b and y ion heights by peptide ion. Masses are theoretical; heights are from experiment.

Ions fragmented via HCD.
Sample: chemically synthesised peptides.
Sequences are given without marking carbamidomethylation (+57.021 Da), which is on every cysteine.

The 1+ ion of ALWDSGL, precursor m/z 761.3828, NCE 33
<pre>
132.102: 22 = y1+
185.128: 100 = b2+
189.123: 36 = y2+
276.155: 68 = y3+
371.208: 43 = b3+
391.182: 26 = y4+
486.235: 54 = b4+
573.267: 33 = b5+
577.262: 57 = y5+
630.288: 26 = b6+
</pre>

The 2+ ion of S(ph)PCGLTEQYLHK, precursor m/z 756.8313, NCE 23
<pre>
147.113: 9 = y1+
284.172: 14 = y2+
397.256: 9 = y3+
425.089: 10 = b3+
544.790: 5 = y9++
560.319: 10 = y4+
595.195: 4 = b5+
624.806: 86 = y10++
673.332: 100 = y11++
683.779: 4 = b11++
688.378: 10 = y5+
696.242: 4 = b6+
817.420: 13 = y6+
918.468: 38 = y7+
1031.552: 6 = y8+
1088.573: 50 = y9+
1229.491: 4 = b10+
1248.604: 3 = y10+
1366.550: 4 = b11+
</pre>

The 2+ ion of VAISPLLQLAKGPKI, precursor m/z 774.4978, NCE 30
<pre>
132.102: 5 = y1+
171.113: 34 = b2+
284.197: 29 = b3+
357.250: 5 = y3+
371.229: 25 = b4+
414.271: 27 = y4+
542.366: 14 = y5+
589.387: 93 = y11++
613.403: 20 = y6+
632.903: 83 = y12++
689.445: 40 = y13++
724.964: 18 = y14++
726.487: 13 = y7+
854.546: 25 = y8+
967.630: 22 = y9+
1080.714: 9 = y10+
1177.767: 100 = y11+
1264.799: 40 = y12+
1377.883: 11 = y13+
</pre>

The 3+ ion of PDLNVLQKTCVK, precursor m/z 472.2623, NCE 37
<pre>
147.113: 26 = y1+
213.087: 59 = b2+
246.181: 20 = y2+
318.181: 3 = y5++
326.171: 37 = b3+
382.210: 2 = y6++
406.212: 36 = y3+
438.752: 8 = y7++
440.214: 100 = b4+
488.286: 4 = y8++
505.287: 1 = b9++
507.260: 71 = y4+
539.282: 55 = b5+
545.308: 8 = y9++
601.850: 5 = y10++
635.354: 56 = y5+
652.366: 4 = b6+
659.363: 8 = y11++
763.413: 37 = y6+
780.425: 1 = b7+
876.497: 45 = y7+
975.566: 10 = y8+
1089.609: 7 = y9+
</pre>

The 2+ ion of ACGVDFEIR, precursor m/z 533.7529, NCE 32
<pre>
175.119: 7 = y1+
232.075: 27 = b2+
288.203: 14 = y2+
289.096: 14 = b3+
388.165: 1 = b4+
417.246: 5 = y3+
498.234: 11 = y8++
564.314: 23 = y4+
679.341: 42 = y5+
778.409: 12 = y6+
835.431: 100 = y7+
995.461: 2 = y8+
</pre>

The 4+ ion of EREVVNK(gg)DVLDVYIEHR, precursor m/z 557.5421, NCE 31
<pre>
156.593: 5 = y2++
175.119: 16 = y1+
221.114: 2 = y3++
257.635: 2 = b4++
277.656: 15 = y4++
286.151: 2 = b2+
312.178: 49 = y2+
359.188: 30 = y5++
408.722: 20 = y6++
415.194: 12 = b3+
441.220: 84 = y3+
466.235: 11 = y7++
471.244: 2 = b11+++
485.259: 11 = b7++
500.932: 5 = y11+++
514.262: 63 = b4+
522.777: 31 = y8++
538.946: 3 = y12+++
542.773: 10 = b8++
554.305: 100 = y4+
572.311: 16 = y9++
592.307: 13 = b9++
596.316: 3 = b14+++
613.330: 60 = b5+
629.825: 33 = y10++
648.849: 7 = b10++
706.362: 39 = b11++
717.368: 88 = y5+
727.373: 35 = b6+
750.894: 17 = y11++
755.897: 19 = b12++
807.915: 8 = y12++
816.436: 19 = y6+
837.428: 5 = b13++
931.463: 27 = y7+
969.511: 3 = b7+
971.505: 3 = y15++
1044.547: 12 = y8+
1084.538: 4 = b8+
</pre>

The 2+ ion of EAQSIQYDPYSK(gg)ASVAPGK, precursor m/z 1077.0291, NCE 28
<pre>
147.113: 3 = y1+
201.087: 1 = b2+
204.134: 5 = y2+
301.187: 100 = y3+
329.146: 12 = b3+
372.224: 59 = y4+
416.178: 17 = b4+
471.293: 4 = y5+
529.262: 12 = b5+
558.325: 16 = y6+
609.828: 4 = y11++
629.362: 12 = y7+
657.320: 12 = b6+
748.873: 2 = y13++
812.902: 5 = y14++
820.384: 9 = b7+
869.444: 6 = y15++
871.500: 8 = y8+
912.960: 9 = y16++
935.411: 10 = b8+
958.532: 12 = y9+
976.989: 7 = y17++
1012.508: 5 = y18++
1121.595: 3 = y10+
1195.527: 4 = b10+
1218.648: 88 = y11+
1333.675: 45 = y12+
1496.738: 37 = y13+
1524.697: 4 = b12+
1595.734: 3 = b13+
1624.797: 34 = y14+
1737.881: 5 = y15+
1781.834: 4 = b15+
1824.913: 5 = y16+
1852.871: 9 = b16+
</pre>

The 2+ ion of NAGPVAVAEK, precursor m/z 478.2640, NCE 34
<pre>
147.113: 24 = y1+
186.087: 100 = b2+
243.109: 19 = b3+
276.155: 13 = y2+
347.193: 46 = y3+
357.213: 49 = y7++
385.724: 4 = y8++
446.261: 32 = y4+
517.298: 62 = y5+
616.366: 29 = y6+
713.419: 63 = y7+
770.441: 85 = y8+
841.478: 8 = y9+
</pre>

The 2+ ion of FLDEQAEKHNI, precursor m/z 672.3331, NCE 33
<pre>
132.102: 4 = y1+
246.145: 26 = y2+
261.160: 64 = b2+
376.187: 63 = b3+
383.204: 81 = y3+
420.222: 4 = y7++
484.743: 10 = y8++
505.229: 15 = b4+
511.299: 44 = y4+
542.257: 42 = y9++
549.764: 7 = b9++
598.799: 28 = y10++
606.786: 23 = b10++
633.288: 4 = b5+
640.341: 29 = y5+
704.325: 6 = b6+
711.378: 55 = y6+
833.368: 8 = b7+
839.437: 23 = y7+
961.463: 4 = b8+
968.480: 30 = y8+
1083.506: 100 = y9+
1098.521: 3 = b9+
1196.591: 10 = y10+
</pre>

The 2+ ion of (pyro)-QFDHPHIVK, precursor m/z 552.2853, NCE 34
<pre>
147.113: 100 = y1+
246.181: 56 = y2+
259.108: 5 = b2+
359.265: 15 = y3+
365.722: 12 = y6++
373.156: 21 = b6++
429.698: 10 = b7++
496.324: 6 = y4+
511.194: 50 = b4+
593.377: 41 = y5+
745.305: 98 = b6+
858.389: 38 = b7+
957.458: 19 = b8+
</pre>

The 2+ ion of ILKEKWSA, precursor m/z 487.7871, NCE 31
<pre>
177.087: 16 = y2+
227.175: 14 = b2+
355.270: 1 = b3+
363.166: 7 = y3+
374.703: 27 = y6++
399.747: 1 = b6++
431.245: 34 = y7++
443.263: 3 = b7++
484.313: 5 = b4+
491.261: 19 = y4+
612.408: 1 = b5+
620.304: 30 = y5+
748.399: 100 = y6+
798.487: 4 = b6+
861.483: 33 = y7+
</pre>

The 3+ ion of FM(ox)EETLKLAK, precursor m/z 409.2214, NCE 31
<pre>
147.113: 94 = y1+
218.150: 100 = y2+
295.111: 26 = b2+
331.234: 71 = y3+
337.234: 13 = y6++
424.154: 12 = b3+
459.329: 57 = y4+
466.277: 26 = y8++
540.276: 19 = b9++
572.413: 25 = y5+
673.461: 54 = y6+
802.503: 37 = y7+
931.546: 16 = y8+
</pre>

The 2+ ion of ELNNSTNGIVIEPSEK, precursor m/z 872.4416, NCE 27
<pre>
147.113: 2 = y1+
243.134: 5 = b2+
276.155: 2 = y2+
357.177: 5 = b3+
363.187: 4 = y3+
460.240: 100 = y4+
471.220: 5 = b4+
558.252: 5 = b5+
589.283: 44 = y5+
659.299: 1 = b6+
702.367: 29 = y6+
751.378: 3 = y14++
773.342: 2 = b7+
801.435: 45 = y7+
830.364: 3 = b8+
914.519: 7 = y8+
943.448: 4 = b9+
971.541: 20 = y9+
1042.516: 5 = b10+
1085.584: 18 = y10+
1155.600: 3 = b11+
1186.631: 18 = y11+
1273.663: 13 = y12+
1284.643: 3 = b12+
1387.706: 7 = y13+
1501.749: 4 = y14+
</pre>